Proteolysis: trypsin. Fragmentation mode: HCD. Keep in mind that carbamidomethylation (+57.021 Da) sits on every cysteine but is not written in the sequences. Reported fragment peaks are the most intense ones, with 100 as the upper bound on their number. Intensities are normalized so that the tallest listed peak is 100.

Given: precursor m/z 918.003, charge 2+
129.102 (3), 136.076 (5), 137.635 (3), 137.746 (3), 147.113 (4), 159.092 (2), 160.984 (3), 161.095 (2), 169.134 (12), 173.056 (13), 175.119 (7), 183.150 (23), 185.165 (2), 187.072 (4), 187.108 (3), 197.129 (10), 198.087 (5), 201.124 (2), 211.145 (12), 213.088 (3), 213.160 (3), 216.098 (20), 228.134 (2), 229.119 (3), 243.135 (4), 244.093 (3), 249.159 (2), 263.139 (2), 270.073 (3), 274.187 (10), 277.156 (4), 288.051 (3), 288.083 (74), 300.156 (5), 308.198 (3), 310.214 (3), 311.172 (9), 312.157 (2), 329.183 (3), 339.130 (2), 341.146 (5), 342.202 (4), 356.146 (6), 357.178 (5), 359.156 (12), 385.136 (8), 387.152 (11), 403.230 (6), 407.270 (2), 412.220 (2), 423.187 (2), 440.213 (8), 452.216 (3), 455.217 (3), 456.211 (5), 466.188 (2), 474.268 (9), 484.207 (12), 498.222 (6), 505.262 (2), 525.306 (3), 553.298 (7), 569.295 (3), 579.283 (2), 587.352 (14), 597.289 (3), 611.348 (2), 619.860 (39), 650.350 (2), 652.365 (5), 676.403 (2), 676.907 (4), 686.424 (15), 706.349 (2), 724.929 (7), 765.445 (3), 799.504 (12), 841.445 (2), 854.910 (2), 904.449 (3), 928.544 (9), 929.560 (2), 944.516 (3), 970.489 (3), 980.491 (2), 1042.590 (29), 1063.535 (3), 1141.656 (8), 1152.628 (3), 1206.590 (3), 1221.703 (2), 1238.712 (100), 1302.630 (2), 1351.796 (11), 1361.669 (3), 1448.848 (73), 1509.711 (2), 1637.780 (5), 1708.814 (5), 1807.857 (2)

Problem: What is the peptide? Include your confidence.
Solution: DGDVPLPVNELVLAEVR [99%]

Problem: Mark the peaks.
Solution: y11 = 1238.712, b3 = 288.083, y13 = 1448.848, y11^2+ = 619.860, y9 = 1042.590, internal-PL-CO = 183.150, internal-NE-CO = 216.098, y6 = 686.424, y5 = 587.352, b2 = 173.056, internal-PL = 211.145, b5 = 484.207, a4 = 359.156, y7 = 799.504, internal-VP-CO = 169.134, y12 = 1351.796, b4 = 387.152, y2 = 274.187, internal-VP = 197.129, y8 = 928.544, internal-PVN = 311.172, y4 = 474.268, internal-PVNE = 440.213, y10 = 1141.656, y1 = 175.119, y13^2+ = 724.929, internal-PVNEL = 553.298, y3 = 403.230, a5 = 456.211, internal-PVNELV = 652.365, internal-NEL = 357.178, internal-AEV = 300.156, internal-ELV = 342.202, internal-EL = 243.135, internal-PLP = 308.198, internal-NE = 244.093, internal-LV = 213.160, b3-H2O = 270.073, internal-VPL = 310.214, b6 = 597.289, internal-EV = 229.119, a6 = 569.295, internal-PLPVNE = 650.350, y11-NH3^2+ = 611.348, internal-LV-CO = 185.165, internal-EV-CO = 201.124, internal-DVP = 312.157, y12^2+ = 676.403, b6-H2O = 579.283